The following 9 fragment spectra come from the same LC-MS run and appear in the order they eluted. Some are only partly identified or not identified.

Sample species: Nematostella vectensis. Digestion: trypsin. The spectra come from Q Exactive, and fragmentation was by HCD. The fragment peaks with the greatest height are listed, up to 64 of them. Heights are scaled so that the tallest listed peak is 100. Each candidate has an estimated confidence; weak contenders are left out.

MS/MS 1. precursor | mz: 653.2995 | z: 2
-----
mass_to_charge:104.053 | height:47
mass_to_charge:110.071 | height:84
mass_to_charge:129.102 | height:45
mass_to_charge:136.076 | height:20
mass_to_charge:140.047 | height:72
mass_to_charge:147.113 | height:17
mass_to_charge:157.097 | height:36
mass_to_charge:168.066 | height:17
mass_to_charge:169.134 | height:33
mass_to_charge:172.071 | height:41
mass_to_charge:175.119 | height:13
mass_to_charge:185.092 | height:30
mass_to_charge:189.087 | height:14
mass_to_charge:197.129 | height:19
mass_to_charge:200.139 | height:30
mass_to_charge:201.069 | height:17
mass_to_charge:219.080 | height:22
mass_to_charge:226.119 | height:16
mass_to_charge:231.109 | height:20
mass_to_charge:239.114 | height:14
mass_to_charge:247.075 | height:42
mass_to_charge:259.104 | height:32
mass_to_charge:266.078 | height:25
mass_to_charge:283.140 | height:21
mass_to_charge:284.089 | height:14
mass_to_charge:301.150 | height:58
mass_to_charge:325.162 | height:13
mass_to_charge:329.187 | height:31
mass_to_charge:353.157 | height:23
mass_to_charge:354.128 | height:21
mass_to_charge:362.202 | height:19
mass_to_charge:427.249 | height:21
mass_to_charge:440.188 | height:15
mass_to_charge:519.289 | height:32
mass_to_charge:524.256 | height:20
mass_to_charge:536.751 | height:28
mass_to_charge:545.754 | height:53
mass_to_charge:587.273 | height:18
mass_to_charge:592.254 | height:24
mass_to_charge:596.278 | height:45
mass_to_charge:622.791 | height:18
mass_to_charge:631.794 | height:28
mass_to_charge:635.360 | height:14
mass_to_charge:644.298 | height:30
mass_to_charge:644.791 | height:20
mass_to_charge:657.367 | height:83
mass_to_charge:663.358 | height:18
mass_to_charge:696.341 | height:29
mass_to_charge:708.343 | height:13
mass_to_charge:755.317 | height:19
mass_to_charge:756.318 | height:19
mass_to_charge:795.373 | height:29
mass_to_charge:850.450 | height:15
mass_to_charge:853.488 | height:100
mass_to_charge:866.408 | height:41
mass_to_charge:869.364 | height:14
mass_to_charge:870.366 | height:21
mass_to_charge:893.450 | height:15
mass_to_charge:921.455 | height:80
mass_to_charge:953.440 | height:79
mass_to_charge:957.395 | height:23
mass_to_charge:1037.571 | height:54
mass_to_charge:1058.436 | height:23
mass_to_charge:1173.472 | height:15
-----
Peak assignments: immonium H at 110.071, y1 at 175.119, a3 at 325.162, b3 at 353.157, b4 at 440.188, y11-H2O²⁺ at 536.751, y11²⁺ at 545.754, y12-H2O²⁺ at 587.273, y12²⁺ at 596.278, prec-H2O²⁺ at 644.298, prec-NH3²⁺ at 644.791, y7 at 708.343, y8 at 795.373, y9 at 866.408, y10 at 953.440
Possible sequences:
- [Carbamyl]-ATHSASFGQGSGR - 65%
- anything else - 35%

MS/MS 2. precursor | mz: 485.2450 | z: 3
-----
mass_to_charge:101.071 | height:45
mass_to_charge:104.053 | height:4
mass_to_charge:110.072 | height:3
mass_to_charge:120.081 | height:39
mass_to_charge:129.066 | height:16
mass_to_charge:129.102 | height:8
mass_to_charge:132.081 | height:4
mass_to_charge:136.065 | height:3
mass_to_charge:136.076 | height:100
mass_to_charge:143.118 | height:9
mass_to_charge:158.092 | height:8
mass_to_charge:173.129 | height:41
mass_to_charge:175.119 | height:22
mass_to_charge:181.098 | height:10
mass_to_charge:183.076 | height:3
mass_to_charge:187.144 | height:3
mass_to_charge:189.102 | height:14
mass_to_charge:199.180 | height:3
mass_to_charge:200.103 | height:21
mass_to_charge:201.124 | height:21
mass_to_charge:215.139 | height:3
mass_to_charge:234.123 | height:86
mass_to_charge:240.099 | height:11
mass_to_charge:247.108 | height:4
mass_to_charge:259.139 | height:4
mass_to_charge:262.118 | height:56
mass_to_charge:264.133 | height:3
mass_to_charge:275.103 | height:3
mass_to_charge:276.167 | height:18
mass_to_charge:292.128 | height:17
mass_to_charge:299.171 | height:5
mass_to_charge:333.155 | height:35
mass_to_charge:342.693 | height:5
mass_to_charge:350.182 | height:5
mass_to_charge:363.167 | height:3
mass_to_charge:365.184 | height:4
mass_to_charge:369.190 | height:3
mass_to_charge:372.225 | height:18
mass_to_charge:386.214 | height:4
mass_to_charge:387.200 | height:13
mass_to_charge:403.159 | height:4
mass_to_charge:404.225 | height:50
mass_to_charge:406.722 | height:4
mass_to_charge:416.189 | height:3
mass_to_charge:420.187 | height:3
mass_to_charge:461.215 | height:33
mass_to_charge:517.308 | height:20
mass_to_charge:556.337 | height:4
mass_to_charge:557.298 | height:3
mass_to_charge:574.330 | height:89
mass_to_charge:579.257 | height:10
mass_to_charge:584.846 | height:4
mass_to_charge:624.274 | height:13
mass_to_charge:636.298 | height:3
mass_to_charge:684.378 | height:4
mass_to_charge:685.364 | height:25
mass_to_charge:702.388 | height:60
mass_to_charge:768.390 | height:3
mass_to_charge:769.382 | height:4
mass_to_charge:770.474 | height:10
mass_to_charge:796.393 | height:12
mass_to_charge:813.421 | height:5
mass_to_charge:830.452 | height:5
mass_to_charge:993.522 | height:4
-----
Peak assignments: immonium Q at 101.071, immonium F at 120.081, immonium Y at 136.076, y1-NH3 at 158.092, y1 at 175.119, internal AQ at 200.103, a2 at 234.123, y2-NH3 at 259.139, b2 at 262.118, internal QY-CO at 264.133, y2 at 276.167, internal QY at 292.128, internal QGI at 299.171, b3 at 333.155, y6-H2O²⁺ at 342.693, internal AQY at 363.167, y3-H2O at 386.214, y3-NH3 at 387.200, y3 at 404.225, y7-H2O²⁺ at 406.722, internal QYQ at 420.187, b4 at 461.215, y4 at 517.308, y5-NH3 at 557.298, y5 at 574.330, b5 at 624.274, y6-H2O at 684.378, y6-NH3 at 685.364, y6 at 702.388, y7-NH3 at 813.421, y7 at 830.452, y8 at 993.522
Possible sequences:
- [Carbamidomethyl]-GFAQYQQGIQTR - 75%
- anything else - 25%

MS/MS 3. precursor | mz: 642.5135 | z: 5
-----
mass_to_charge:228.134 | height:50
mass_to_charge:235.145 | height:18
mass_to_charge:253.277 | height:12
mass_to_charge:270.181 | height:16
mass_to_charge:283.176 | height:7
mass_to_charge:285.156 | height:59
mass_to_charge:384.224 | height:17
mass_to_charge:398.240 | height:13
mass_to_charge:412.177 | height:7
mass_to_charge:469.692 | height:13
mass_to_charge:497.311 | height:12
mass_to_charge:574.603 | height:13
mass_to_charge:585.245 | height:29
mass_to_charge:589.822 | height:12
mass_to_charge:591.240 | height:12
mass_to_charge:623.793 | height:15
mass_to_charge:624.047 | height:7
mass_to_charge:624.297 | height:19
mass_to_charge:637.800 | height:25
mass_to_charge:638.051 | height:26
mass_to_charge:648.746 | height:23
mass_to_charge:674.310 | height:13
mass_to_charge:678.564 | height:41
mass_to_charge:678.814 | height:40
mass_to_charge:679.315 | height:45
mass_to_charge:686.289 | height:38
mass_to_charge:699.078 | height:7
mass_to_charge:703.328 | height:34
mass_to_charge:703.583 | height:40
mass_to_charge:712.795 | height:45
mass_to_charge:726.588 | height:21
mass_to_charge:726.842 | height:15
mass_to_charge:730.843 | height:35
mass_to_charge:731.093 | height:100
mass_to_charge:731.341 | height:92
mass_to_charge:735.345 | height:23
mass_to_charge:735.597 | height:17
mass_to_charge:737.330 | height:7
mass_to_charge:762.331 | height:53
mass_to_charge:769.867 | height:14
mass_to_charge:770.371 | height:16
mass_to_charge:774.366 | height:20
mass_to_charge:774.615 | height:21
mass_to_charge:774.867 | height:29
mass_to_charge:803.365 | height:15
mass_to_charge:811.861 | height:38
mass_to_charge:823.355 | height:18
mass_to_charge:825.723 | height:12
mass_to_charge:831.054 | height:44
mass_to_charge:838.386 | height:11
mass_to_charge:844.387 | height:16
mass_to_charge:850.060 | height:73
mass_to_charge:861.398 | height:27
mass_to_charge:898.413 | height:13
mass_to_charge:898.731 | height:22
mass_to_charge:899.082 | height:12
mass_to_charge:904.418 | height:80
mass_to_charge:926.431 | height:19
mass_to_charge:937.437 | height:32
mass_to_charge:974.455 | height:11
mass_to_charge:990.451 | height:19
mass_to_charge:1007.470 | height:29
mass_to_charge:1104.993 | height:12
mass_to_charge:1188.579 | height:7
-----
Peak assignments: b3 at 270.181, internal PGK at 283.176, internal GVQ at 285.156, internal GVQV at 384.224, b4 at 398.240, y6²⁺ at 412.177, y7²⁺ at 469.692, b5 at 497.311, y14³⁺ at 574.603, y4 at 585.245, y9²⁺ at 591.240, y10²⁺ at 648.746, y5 at 686.289, y11²⁺ at 712.795, y12²⁺ at 762.331, y13²⁺ at 811.861, y6 at 823.355, y21³⁺ at 831.054, y22³⁺ at 850.060, y14²⁺ at 861.398, y23³⁺ at 904.418, y24³⁺ at 937.437, y18²⁺ at 1104.993
Possible sequences:
- LGVQVYGPGKTEQEVVVKDNEDHTYSC[Carbamidomethyl]R with an M+1 precursor - 98%
Theoretical neutral mass: 3206.5302 Da | Bond coverage: 16 of 27 | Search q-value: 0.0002

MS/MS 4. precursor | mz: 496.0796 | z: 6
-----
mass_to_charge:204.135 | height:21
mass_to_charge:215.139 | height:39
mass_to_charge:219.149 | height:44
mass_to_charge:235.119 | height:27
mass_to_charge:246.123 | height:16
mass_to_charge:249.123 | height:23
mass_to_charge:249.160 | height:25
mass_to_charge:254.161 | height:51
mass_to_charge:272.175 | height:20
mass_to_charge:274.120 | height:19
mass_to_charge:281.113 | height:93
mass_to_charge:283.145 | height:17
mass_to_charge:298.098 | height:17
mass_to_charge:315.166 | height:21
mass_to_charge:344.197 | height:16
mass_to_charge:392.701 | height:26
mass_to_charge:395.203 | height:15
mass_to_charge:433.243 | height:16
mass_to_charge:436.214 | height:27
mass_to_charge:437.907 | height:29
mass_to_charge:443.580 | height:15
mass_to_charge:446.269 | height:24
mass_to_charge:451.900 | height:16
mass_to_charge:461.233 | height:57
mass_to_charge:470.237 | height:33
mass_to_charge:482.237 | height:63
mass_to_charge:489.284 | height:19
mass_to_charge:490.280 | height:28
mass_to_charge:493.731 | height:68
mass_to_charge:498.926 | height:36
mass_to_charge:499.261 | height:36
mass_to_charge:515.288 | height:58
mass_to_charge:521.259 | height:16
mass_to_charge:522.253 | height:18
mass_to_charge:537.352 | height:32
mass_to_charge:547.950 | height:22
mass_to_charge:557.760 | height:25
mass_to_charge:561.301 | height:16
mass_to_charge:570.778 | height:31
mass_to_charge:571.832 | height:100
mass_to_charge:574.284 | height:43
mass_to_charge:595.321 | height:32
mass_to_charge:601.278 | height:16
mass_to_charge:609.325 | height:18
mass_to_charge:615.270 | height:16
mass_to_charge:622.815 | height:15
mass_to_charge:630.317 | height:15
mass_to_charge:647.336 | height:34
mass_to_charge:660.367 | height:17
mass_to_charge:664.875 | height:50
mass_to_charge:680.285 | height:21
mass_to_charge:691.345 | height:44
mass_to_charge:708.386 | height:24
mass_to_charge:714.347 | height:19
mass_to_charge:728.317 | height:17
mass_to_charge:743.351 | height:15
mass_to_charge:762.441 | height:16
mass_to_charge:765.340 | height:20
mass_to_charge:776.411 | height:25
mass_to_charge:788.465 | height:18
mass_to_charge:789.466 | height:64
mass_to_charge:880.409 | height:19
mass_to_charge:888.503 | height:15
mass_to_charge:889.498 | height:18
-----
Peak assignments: y2 at 204.135, b2 at 254.161, y3-NH3 at 315.166, y7²⁺ at 392.701, y4 at 433.243, y8²⁺ at 436.214, b12³⁺ at 461.233, b4 at 470.237, y9²⁺ at 493.731, b13³⁺ at 498.926, b13³⁺ isotope at 499.261, y5-NH3 at 515.288, b14³⁺ at 547.950, y11²⁺ at 557.760, b10²⁺ at 574.284, y12²⁺ at 615.270, b11²⁺ at 622.815, y6 at 647.336, b12²⁺ at 691.345, b6 at 743.351, b7 at 880.409
Possible sequences:
- RPSEIC[Carbamidomethyl]HPAVPHLFVDGADSHDVTQGK with an M+2 precursor - 99%
Theoretical neutral mass: 2968.4250 Da | Bond coverage: 17 of 26 | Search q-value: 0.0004

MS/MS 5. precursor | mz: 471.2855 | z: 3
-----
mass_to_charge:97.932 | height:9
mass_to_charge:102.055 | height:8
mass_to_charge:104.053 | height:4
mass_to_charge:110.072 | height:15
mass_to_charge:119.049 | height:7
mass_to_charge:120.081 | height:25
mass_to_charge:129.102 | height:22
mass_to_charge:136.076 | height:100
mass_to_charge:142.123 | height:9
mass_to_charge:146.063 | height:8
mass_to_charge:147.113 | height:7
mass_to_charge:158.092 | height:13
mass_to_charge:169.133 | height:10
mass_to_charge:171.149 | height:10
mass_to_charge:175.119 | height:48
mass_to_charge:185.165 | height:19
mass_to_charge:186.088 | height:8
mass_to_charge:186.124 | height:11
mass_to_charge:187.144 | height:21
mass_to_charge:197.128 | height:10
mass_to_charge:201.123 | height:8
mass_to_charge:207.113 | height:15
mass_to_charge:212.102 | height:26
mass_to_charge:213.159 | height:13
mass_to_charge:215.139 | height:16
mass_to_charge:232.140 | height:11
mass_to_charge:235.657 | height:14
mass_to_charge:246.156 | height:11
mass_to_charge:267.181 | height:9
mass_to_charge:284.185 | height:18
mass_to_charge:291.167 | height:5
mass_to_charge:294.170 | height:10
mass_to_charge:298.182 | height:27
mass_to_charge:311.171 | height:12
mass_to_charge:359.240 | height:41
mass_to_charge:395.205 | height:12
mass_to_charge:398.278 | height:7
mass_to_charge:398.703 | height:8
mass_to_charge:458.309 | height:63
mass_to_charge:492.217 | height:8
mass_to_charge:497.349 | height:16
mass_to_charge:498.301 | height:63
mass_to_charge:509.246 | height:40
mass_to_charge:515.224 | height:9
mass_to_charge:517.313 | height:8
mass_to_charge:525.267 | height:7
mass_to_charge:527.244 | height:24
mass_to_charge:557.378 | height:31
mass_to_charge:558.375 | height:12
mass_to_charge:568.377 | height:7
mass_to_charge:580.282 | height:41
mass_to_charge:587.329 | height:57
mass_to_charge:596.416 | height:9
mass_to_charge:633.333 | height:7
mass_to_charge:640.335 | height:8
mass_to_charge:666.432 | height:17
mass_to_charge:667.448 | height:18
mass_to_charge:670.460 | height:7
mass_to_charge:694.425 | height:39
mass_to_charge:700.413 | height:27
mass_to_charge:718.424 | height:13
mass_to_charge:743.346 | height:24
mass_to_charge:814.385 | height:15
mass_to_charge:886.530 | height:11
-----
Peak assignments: y1-NH3 at 158.092, y1 at 175.119, a2 at 187.144, b2-H2O at 197.128, b2 at 215.139, y2 at 246.156, internal PNV at 311.171, y3 at 359.240, y4 at 458.309, internal PNVTD at 527.244, y5 at 557.378, y6 at 670.460, y8 at 886.530
Possible sequences:
- LTPNVTDIVVIAR with an M+1 precursor - 98%
Theoretical neutral mass: 1409.8242 Da | Bond coverage: 8 of 12 | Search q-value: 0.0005

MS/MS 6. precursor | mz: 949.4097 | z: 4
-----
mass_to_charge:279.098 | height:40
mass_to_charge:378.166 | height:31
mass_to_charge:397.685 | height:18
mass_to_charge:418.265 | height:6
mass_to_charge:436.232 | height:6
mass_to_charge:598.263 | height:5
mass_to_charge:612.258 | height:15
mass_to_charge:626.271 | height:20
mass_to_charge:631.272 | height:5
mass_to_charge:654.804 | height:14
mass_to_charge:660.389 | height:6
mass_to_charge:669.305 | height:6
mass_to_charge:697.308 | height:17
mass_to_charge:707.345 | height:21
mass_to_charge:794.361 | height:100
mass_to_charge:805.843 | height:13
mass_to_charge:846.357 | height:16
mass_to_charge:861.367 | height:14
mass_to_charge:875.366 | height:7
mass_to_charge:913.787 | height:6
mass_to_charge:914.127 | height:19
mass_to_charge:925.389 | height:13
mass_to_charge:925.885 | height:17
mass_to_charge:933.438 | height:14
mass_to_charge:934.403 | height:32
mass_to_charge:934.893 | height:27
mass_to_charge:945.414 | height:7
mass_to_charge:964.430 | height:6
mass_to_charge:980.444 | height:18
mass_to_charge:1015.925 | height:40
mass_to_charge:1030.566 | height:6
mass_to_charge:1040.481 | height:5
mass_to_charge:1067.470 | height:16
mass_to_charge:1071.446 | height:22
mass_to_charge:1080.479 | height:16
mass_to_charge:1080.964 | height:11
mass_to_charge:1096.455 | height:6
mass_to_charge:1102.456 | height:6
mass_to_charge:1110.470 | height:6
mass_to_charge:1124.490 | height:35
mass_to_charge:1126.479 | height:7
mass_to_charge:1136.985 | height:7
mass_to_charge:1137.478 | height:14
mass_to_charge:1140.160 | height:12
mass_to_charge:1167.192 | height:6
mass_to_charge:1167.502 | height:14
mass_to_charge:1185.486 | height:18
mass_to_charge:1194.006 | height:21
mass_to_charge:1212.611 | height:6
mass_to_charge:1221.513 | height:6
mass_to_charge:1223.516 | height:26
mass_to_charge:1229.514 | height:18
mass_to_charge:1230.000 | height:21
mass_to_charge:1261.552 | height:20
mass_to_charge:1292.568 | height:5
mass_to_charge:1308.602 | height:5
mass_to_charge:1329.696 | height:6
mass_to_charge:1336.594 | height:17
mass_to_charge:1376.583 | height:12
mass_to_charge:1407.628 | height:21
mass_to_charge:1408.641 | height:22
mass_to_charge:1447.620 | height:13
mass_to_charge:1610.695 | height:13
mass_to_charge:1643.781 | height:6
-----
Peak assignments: b2 at 279.098, b3 at 378.166, y7²⁺ at 397.685, b10²⁺ at 612.258, y5 at 626.271, y11²⁺ at 631.272, y6 at 697.308, y7 at 794.361, y14²⁺ at 805.843, y15-NH3²⁺ at 861.367, b7 at 875.366, y16-H2O²⁺ at 925.389, y16-NH3²⁺ at 925.885, y16²⁺ at 934.403, y8 at 980.444, y17²⁺ at 1015.925, y9 at 1067.470, y18-NH3²⁺ at 1071.446, y10 at 1124.490, y19²⁺ at 1136.985, y19²⁺ isotope at 1137.478, y20-NH3²⁺ at 1185.486, y20²⁺ at 1194.006, b10 at 1223.516, y21²⁺ at 1229.514, y11 at 1261.552, a11 at 1308.602, b11 at 1336.594, y12 at 1376.583, b12 at 1407.628, b12 isotope at 1408.641, y13 at 1447.620, y14 at 1610.695
Possible sequences:
- YDVLSC[Carbamidomethyl]HSFNLANNQYEQYADHGSWPASGFC[Carbamidomethyl]R with an M+1 precursor - 95%
Theoretical neutral mass: 3792.6110 Da | Bond coverage: 19 of 31 | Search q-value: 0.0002

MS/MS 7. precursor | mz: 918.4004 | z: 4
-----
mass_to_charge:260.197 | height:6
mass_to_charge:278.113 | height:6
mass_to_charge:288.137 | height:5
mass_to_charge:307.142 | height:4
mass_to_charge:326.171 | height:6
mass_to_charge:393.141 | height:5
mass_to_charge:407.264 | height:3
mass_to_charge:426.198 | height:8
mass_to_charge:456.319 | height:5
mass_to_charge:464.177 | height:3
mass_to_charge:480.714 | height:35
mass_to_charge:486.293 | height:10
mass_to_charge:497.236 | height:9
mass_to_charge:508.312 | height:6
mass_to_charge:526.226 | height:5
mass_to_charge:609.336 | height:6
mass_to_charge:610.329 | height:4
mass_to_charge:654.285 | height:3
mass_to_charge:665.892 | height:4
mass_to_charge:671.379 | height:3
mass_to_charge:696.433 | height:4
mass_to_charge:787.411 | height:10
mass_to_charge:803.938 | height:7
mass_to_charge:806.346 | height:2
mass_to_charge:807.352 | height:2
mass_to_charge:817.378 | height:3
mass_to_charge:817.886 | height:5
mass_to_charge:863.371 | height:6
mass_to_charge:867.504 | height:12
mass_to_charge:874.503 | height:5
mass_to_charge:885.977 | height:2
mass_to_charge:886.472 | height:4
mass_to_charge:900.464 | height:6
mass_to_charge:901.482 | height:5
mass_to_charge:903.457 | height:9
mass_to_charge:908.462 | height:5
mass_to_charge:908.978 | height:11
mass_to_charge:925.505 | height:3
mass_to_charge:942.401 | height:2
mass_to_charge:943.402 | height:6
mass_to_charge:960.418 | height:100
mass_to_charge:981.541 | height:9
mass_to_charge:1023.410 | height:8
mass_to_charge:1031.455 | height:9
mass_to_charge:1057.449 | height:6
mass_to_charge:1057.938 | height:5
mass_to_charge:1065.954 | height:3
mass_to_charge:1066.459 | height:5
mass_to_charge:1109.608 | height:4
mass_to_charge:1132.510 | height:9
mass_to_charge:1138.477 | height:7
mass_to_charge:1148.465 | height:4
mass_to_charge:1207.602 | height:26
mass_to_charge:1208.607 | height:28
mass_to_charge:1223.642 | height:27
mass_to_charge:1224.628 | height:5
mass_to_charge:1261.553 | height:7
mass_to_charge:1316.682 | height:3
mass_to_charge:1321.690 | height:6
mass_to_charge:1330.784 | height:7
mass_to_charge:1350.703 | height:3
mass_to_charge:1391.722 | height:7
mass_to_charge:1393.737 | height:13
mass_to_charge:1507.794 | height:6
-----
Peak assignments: b2 at 278.113, y2 at 307.142, b3 at 393.141, b4 at 464.177, y8²⁺ at 480.714, internal FTNY at 526.226, internal PGNEQQ at 654.285, y6 at 806.346, y6 isotope at 807.352, y14-H2O²⁺ at 817.378, y14-H2O²⁺ isotope at 817.886, y7 at 863.371, y8-H2O at 942.401, y8-NH3 at 943.402, y8 at 960.418, b9 at 1023.410, y9 at 1031.455, b19²⁺ at 1065.954, b19²⁺ isotope at 1066.459, y10 at 1132.510, b20-H2O²⁺ at 1138.477, y11 at 1261.553
Possible sequences:
- YNDAKEC[Carbamidomethyl]AANGGTWTEFTNYLETAPGNEQQC[Carbamidomethyl]K with an M+3 precursor - 75%
- YNDAKEC[Carbamidomethyl]AAN[Deamidated]GGTWTEFTNYLETAPGNEQQC[Carbamidomethyl]K with an M+2 precursor - 10%
- anything else - 15%

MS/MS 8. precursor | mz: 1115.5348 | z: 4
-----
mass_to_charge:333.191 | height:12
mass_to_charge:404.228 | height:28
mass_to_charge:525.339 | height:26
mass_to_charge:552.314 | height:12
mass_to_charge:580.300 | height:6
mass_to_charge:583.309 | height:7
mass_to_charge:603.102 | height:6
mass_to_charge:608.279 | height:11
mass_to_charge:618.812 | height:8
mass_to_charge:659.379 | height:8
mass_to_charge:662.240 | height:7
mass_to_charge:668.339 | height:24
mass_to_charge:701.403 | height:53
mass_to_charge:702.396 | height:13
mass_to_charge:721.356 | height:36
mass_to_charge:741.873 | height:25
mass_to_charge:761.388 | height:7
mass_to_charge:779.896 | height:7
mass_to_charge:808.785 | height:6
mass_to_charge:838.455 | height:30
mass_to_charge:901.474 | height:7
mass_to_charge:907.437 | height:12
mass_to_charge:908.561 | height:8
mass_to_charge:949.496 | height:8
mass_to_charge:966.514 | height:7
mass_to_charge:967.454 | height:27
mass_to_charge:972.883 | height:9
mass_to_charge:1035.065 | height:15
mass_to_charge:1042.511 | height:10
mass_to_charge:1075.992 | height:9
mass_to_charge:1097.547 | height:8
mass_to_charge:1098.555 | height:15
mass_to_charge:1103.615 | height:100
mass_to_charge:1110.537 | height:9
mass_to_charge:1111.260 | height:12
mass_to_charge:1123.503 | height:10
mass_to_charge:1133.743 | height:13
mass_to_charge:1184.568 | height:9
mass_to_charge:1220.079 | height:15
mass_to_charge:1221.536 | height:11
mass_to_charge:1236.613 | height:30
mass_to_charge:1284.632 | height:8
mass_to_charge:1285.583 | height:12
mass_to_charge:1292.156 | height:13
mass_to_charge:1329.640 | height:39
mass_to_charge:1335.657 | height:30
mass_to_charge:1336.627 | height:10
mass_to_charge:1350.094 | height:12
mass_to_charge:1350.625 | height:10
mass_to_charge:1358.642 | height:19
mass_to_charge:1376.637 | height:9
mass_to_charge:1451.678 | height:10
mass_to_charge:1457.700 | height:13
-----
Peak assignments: y2 at 333.191, y3 at 404.228, b6 at 608.279, b11²⁺ at 618.812, b12²⁺ at 668.339, y6 at 701.403, b7 at 721.356, b13²⁺ at 741.873, y7 at 838.455, b8 at 907.437, y8-NH3 at 949.496, y8 at 966.514, y9 at 1097.547, y9 isotope at 1098.555, prec-H2O⁴⁺ at 1110.537, b10 at 1123.503, y20²⁺ at 1221.536, b11 at 1236.613, y21²⁺ at 1285.583, y11 at 1329.640, b12 at 1335.657, y22²⁺ at 1350.094, y12 at 1457.700
Possible sequences:
- AAEQAHLWSELVFLYEKYEEYDN[Deamidated]AVQTMMQHPTVAWK with an M+2 precursor - 55%
- AAEQAHLWSELVFLYEKYEEYDNAVQTMMQHPTVAWK with an M+3 precursor - 35%

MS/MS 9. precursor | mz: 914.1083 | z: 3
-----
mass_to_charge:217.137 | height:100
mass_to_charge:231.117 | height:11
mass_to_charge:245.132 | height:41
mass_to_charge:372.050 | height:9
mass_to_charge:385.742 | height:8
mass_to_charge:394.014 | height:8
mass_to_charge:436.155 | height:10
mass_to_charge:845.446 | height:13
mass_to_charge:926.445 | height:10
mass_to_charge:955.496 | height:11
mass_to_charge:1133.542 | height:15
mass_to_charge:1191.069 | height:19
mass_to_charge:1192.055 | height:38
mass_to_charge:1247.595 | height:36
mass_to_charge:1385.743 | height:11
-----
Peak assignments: a2 at 217.137, b2 at 245.132, y15²⁺ at 926.445, y19²⁺ at 1133.542, y20²⁺ at 1191.069, y21²⁺ at 1247.595
Possible sequences:
- MIIDADLDEDGRVSYTEFVQFFK with an M+2 precursor - 60%
- anything else - 40%